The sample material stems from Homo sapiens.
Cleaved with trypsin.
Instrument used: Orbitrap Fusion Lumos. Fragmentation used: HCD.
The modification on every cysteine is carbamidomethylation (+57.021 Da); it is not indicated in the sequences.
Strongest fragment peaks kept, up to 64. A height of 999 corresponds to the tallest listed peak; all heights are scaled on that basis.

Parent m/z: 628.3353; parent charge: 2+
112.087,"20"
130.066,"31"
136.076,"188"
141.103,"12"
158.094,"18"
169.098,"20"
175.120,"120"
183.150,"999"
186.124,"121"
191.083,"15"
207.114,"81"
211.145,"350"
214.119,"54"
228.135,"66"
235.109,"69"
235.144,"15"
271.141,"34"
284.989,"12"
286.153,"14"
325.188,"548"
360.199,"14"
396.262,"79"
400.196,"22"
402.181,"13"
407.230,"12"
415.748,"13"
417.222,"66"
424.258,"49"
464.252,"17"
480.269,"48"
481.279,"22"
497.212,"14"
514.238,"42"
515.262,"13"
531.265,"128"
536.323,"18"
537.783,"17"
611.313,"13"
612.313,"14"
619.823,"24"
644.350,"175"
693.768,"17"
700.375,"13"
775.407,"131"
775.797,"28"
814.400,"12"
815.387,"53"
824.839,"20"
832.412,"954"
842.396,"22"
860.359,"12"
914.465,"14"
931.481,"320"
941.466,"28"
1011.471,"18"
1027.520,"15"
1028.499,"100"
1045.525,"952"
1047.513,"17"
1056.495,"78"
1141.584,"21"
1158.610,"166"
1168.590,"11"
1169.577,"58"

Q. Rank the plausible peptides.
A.
  PINVGMLNGGQR	0.99

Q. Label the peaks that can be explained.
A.
immonium R-17: 112.087
y1-17: 158.094
y1: 175.120
a2: 183.150
internal NV-28: 186.124
b2: 211.145
internal NV: 214.119
internal IN: 228.135
internal NVG: 271.141
y2-17: 286.153
b3: 325.188
y3: 360.199
a4: 396.262
y4-17: 400.196
internal NVGM: 402.181
b4-17: 407.230
y4: 417.222
b4: 424.258
b5-17: 464.252
b5: 481.279
y5-17: 514.238
y5: 531.265
b6: 612.313
precursor-17^2+: 619.823
y6: 644.350
y8-17: 815.387
y8: 832.412
y9: 931.481
y10-17: 1028.499
y10: 1045.525
y11-17: 1141.584
y11: 1158.610

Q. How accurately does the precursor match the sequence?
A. By calculation the m/z is 628.3324, which means an error of +4.6 ppm.